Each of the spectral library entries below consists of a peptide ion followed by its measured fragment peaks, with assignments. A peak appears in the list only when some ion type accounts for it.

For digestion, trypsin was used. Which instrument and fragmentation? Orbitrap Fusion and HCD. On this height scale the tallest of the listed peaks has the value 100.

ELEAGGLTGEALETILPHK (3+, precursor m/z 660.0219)
201.09|10 <internal EA>;
215.14|69 <a2>;
225.12|14 <b2-H2O>;
235.12|29 <internal PH>;
243.13|21 <b2>;
266.16|8 <y2-H2O>;
284.17|21 <y2>;
354.17|24 <b3-H2O>;
363.21|17 <y3-H2O>;
381.22|100 <y3>;
494.31|31 <y4>;
607.39|10 <y5>;
708.44|31 <y6>;
837.48|38 <y7>;
950.56|26 <y8>;
1021.60|33 <y9>;
1207.66|22 <y11>;
1308.71|13 <y12>
Confidence in the match: 0.99